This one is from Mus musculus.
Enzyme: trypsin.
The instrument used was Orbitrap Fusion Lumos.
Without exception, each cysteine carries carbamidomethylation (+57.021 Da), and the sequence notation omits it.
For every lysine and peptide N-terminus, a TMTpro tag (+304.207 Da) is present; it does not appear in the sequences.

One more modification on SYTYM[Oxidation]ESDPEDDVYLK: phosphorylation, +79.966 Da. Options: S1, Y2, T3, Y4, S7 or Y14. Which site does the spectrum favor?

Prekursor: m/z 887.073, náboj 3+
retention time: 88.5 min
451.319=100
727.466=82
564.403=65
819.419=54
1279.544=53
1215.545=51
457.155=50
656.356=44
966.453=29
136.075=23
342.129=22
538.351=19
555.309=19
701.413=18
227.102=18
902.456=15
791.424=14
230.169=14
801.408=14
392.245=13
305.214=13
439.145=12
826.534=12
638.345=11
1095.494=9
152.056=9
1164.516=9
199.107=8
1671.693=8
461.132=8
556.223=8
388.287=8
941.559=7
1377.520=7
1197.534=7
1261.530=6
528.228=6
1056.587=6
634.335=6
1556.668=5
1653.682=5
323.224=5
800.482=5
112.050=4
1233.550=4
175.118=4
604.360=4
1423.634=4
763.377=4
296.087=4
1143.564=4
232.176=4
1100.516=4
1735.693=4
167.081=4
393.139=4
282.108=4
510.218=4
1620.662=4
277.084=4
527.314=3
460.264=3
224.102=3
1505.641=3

The site that agrees with b4 at 819.419, b5 at 966.453 and b6 at 1095.494 is S7 and not Y4. ion(s): b3 at 656.356, b4 at 819.419 and b5 at 966.453 | fits: S7 | does not fit: T3. Take b3 at 656.356, b4 at 819.419 and b5 at 966.453: this evidence fits S7 and not Y2. Modification site S7, peptide SYTYM[Oxidation]ES[Phospho]DPEDDVYLK.

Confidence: firm
Assignments: 451.32 = y1 | 727.47 = y3 | 564.40 = y2 | 819.42 = b4 | 1279.54 = b8-98 | 457.16 = internal DPED | 656.36 = b3 | 966.45 = b5 | 136.08 = immonium Y | 342.13 = internal DPE | 555.31 = b2 | 227.10 = internal PE | 902.46 = b5-64 | 791.42 = a4 | 801.41 = b4-18 | 392.25 = b1 | 305.21 = intact tag | 826.53 = y4 | 638.35 = b3-18 | 1095.49 = b6 | 1164.52 = b7-98 | 199.11 = internal PE-28 | 556.22 = internal PEDDV | 941.56 = y5 | 1377.52 = b8 | 1056.59 = y6 | 1735.69 = b12-98 | 1620.66 = b11-98 | 277.08 = internal M[Oxidation]E | 527.31 = a2 | 1505.64 = b10-98